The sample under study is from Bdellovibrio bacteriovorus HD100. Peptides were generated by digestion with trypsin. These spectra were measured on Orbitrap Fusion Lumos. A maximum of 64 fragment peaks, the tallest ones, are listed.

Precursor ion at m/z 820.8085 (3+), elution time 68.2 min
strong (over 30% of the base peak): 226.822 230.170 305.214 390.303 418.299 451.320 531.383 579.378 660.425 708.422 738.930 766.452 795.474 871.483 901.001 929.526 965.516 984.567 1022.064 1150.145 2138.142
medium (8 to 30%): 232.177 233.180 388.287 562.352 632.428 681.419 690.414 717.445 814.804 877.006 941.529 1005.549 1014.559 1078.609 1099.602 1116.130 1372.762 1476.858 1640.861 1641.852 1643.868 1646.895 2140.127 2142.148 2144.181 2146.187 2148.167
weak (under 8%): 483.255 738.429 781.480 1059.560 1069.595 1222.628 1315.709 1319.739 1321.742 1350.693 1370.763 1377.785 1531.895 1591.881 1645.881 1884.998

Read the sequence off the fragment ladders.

The precursor has m/z 820.8085 and charge 3+, which gives a neutral mass of 2459.404 Da.

Starting from water plus a proton (19.018), the y series reads from the C-terminus:
y1 451.320: +432.302 = K(+304.21)
y2 579.378: +128.058 = Q
y3 708.422: +129.044 = E
y4 871.483: +163.061 = Y
y5 984.567: +113.084 = L/I
y6 1099.602: +115.035 = D
y7 1531.895: +432.293 = K(+304.21)
Between the last y ion and the whole peptide (MH+): 928.52 = a stretch that the mass alone does not identify

b ions: N-terminus first, starting mass one proton (1.007):
b1 418.299: +417.292 = L/I with the terminal +304.21
b2 531.383: +113.084 = L/I
b3 660.425: +129.042 = E
b4 717.445: +57.020 = G
b6 929.526: +212.081 = tentatively D + P, order unknown
b8 1476.858: +547.332 = tentatively D + K(+304.21), order unknown

Partial sequence: (tmtpro)-LLEG(212.081 Da)K(tmtpro)DLYEQK(tmtpro). L = Leu or Ile.

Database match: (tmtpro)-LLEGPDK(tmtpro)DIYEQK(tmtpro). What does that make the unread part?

The gap of 212.081 is PD, calculated 212.080.
Total: 2459.409 Da calculated, 2459.404 Da from the precursor.

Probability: 99%
Ions assigned: y1 at 451.320, y2 at 579.378, y3 at 708.422, y4 at 871.483, y5 at 984.567, y6 at 1099.602, y7 at 1531.895, y7++ at 766.452, y10++ at 901.001, y11++ at 965.516, y12++ at 1022.064, b1 at 418.299, b2 at 531.383, b3 at 660.425, b4 at 717.445, b6 at 929.526, b7++ at 681.419, b8 at 1476.858, b8++ at 738.930, b9++ at 795.474, b10++ at 877.006, b11++ at 941.529, b12++ at 1005.549, y2-NH3 at 562.352, y3-H2O at 690.414, a1 at 390.303, a3 at 632.428, p-H2O+++ at 814.804, tag ion at 305.214